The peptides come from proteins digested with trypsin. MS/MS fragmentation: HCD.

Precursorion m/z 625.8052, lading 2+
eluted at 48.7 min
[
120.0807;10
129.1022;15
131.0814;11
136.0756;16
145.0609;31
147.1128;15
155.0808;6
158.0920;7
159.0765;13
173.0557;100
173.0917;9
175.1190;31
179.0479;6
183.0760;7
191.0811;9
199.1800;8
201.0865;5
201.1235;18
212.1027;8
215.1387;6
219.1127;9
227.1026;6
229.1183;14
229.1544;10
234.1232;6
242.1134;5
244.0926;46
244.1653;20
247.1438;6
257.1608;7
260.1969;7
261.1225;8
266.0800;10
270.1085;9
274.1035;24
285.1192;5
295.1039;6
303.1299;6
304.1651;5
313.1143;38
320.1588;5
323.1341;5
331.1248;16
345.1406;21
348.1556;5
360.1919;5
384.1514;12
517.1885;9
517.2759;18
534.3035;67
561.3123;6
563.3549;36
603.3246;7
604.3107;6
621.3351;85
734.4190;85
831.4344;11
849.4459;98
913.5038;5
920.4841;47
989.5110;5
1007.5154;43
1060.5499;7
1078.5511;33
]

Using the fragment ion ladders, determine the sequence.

For the precursor at m/z 625.8052 in charge state 2+, the neutral mass is 1249.596 Da.

y ions, from the C-terminus, starting at water plus a proton (19.018):
y1 175.1190: +156.1012 = R
y 534.3035: +359.1845 = an unassigned stretch
y 621.3351: +87.0316 = S
y 734.4190: +113.0839 = L/I
y 849.4459: +115.0269 = D
y 920.4841: +71.0382 = A
y 1007.5154: +87.0313 = S
y 1078.5511: +71.0357 = A
Going from the last y ion to the whole peptide (MH+): 172.05 = a gap that may be D + G (this step gives no order)

b ladder, read from the N-terminal end, beginning with a proton (1.007):
b 173.0557: +172.0484 = a gap that may be D + G (this step gives no order)
b 244.0926: +71.0369 = A
b 331.1248: +87.0322 = S
b 517.1885: +186.0637 = a gap that may be W, or A + D, or E + G (this step gives no order)

Partial sequence: [gap 172.0484]ASADLS[gap 359.1845]R. Read L as L or I.

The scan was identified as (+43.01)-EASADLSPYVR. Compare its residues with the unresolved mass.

- (+43.01)-E: calculated 172.048, observed 172.0484
- PYV: calculated 359.185, observed 359.1845
Whole peptide: calculated 1249.594 Da, measured 1249.596.

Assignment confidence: almost certain
Marked peaks: 131.0814 int(AS-CO), 136.0756 Imm-Y, 145.0609 a1, 158.0920 y1-NH3, 159.0765 int(AS), 173.0557 b1, 175.1190 y1, 201.1235 int(LS), 229.1183 int(DL), 244.0926 b2, 257.1608 y2-NH3, 261.1225 int(PY), 274.1035 int(SAD), 303.1299 a3, 313.1143 b3-H2O, 331.1248 b3, 345.1406 int(ASAD), 348.1556 int(SPY), 360.1919 int(PYV), 384.1514 b4-H2O, 517.1885 b5, 517.2759 y4-NH3, 534.3035 y4, 603.3246 y5-H2O, 604.3107 y5-NH3, 621.3351 y5, 734.4190 y6, 831.4344 y7-H2O, 849.4459 y7, 920.4841 y8, 989.5110 y9-H2O, 1007.5154 y9, 1060.5499 y10-H2O, 1078.5511 y10